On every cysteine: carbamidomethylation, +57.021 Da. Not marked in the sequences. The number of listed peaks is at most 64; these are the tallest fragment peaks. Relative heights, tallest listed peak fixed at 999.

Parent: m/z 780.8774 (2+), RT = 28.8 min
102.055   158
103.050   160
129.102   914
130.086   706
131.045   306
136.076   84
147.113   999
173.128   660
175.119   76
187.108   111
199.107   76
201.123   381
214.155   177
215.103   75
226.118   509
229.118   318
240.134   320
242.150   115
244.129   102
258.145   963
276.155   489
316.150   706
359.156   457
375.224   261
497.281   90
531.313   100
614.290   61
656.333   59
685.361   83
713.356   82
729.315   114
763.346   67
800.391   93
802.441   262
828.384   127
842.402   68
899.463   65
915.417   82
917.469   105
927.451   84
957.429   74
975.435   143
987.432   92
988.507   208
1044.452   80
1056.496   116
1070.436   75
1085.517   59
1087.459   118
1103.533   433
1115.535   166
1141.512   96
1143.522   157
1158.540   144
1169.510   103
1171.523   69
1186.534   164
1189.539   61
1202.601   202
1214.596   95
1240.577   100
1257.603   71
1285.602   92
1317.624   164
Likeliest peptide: [Carbamyl]-SLDVDADRDGVVEK [99%]
Mods: carbamylation on the N-terminus
Precursor mass error: -1.6 ppm
Intensity explained: 68%
Protein: Protein-arginine deiminase type-2 (PADI2, Q9Y2J8)
Organism: Homo sapiens
Neutral mass: 1559.740 Da
Residues whose order the peaks leave open: none
What each peak is:
102.055 → imm(E)
103.050 → a1
129.102 → y1-H2O
130.086 → y1-NH3
131.045 → b1
147.113 → y1
187.108 → DV-CO internal
201.123 → LD-CO internal
215.103 → DV internal
226.118 → b2-H2O
229.118 → LD internal
244.129 → b2
258.145 → y2-H2O
276.155 → y2
359.156 → b3
375.224 → y3
531.313 → y5
802.441 → y7
899.463 → y8-H2O
915.417 → b8
917.469 → y8
988.507 → y9
1070.436 → b10-NH3
1085.517 → y10-H2O
1087.459 → b10
1103.533 → y10
1158.540 → a11
1169.510 → b11-NH3
1186.534 → b11
1202.601 → y11
1257.603 → a12
1285.602 → b12
1317.624 → y12

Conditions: The analysed material came from Homo sapiens. Sample details: clinical group: histologically normal; time: adult; material: monocytes; extract: basic reversed-phase peptide fractionation; method: basic reversed-phase fractionation, LTQ Orbitrap Velos; fraction: 06. Fragmentation method: HCD.